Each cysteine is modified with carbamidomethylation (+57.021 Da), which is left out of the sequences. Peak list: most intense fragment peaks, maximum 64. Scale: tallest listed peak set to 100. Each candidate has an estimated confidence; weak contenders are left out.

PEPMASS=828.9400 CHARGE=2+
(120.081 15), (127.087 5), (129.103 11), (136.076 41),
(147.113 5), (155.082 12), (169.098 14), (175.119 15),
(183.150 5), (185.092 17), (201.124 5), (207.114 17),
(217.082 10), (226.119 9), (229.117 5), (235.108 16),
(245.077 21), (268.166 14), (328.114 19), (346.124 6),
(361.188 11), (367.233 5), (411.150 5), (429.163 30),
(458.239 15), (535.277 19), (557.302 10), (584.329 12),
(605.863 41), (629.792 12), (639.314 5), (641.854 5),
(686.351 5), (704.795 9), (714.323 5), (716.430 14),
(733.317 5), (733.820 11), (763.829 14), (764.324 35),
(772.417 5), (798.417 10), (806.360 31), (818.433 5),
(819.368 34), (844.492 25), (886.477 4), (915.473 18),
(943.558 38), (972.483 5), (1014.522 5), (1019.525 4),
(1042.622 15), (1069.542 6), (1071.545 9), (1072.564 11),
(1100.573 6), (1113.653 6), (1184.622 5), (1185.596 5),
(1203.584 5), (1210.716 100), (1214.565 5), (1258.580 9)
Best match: DETTPAVVQSVLLER
Confidence: 0.90
Error: -4.6 ppm | Bonds covered: 9 of 14 | Taxon: Homo sapiens
Peak identities: y11 = 1210.716, y11^2+ = 605.863, y8 = 943.558, b4-H2O = 429.163, y7 = 844.492, b2 = 245.077, b3-H2O = 328.114, y9 = 1042.622, y1 = 175.119, internal PAV = 268.166, y6 = 716.430, a2 = 217.082, b3 = 346.124, y10 = 1113.653, b7 = 714.323, internal PAVV = 367.233

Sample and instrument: The sample was taken from Homo sapiens. Fragmentation technique: HCD.